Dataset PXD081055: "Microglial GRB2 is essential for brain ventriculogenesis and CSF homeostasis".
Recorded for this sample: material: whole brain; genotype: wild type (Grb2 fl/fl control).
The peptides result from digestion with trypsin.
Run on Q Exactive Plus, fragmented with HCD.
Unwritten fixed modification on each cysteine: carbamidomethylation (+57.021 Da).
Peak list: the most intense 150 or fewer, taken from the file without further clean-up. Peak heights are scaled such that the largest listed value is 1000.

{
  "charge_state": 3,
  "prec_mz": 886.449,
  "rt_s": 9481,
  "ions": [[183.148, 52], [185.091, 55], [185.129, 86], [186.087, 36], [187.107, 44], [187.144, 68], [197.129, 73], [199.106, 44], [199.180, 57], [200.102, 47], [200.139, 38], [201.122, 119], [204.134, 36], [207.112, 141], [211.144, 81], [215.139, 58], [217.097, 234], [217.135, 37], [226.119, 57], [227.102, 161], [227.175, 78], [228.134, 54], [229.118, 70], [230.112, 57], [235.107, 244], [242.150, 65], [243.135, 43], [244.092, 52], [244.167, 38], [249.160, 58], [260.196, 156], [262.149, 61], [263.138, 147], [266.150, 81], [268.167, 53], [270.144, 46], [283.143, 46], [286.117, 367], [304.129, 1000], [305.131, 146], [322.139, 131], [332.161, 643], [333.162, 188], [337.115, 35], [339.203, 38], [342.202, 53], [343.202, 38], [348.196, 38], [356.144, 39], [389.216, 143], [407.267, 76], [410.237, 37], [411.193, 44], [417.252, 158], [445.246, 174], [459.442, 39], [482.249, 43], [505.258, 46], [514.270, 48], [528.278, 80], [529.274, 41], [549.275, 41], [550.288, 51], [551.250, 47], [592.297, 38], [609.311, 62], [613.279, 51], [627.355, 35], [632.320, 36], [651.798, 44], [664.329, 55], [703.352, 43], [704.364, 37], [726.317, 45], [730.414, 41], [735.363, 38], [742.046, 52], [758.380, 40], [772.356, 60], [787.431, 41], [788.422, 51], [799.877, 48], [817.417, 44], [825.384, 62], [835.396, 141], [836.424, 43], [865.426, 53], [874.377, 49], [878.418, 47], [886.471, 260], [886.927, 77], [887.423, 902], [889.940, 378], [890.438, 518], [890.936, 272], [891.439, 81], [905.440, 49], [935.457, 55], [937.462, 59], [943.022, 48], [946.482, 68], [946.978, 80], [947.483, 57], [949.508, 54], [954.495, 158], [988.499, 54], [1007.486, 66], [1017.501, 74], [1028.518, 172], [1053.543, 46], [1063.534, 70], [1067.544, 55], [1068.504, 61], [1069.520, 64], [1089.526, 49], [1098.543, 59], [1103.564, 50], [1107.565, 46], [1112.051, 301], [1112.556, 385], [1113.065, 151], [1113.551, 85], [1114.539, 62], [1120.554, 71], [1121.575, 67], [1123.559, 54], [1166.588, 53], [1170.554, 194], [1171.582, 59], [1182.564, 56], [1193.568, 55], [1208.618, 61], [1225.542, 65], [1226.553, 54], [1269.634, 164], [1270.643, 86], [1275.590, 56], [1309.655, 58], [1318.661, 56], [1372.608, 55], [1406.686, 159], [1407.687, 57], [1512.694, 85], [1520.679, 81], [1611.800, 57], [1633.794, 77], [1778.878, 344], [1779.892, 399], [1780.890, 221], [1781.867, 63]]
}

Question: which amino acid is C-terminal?
K (lysine).

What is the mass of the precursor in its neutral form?
Taking the proton mass 1.00728 off the m/z and then multiplying by 3 gives 2656.325 Da.

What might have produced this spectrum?
FSSLPAYLPAGFHVTDAEEAFFLK (confident, 99%)

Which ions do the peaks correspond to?
204.134: y3^2
207.112: a2
217.097: b2-H2O
226.119: int. PAG
235.107: b2
260.196: y2
304.129: b3-H2O
305.131: b3-H2O iso1
322.139: b3
332.161: int. PAY
333.162: int. PAY iso1
339.203: int. LPAG
407.267: y3
445.246: int. LPAY
514.270: b5-H2O
609.311: int. PAGFHV
889.940: y16^2
890.438: y16^2 iso1
890.936: y16^2 iso2
891.439: y16^2 iso3
937.462: y8-NH3
946.482: y17^2
946.978: y17^2 iso1
947.483: y17^2 iso2
954.495: y8
1063.534: y19^2
1069.520: y9
1112.051: y20^2
1112.556: y20^2 iso1
1113.065: y20^2 iso2
1170.554: y10
1269.634: y11
1270.643: y11 iso1
1406.686: y12
1407.687: y12 iso1
1778.878: y16
1779.892: y16 iso1
1780.890: y16 iso2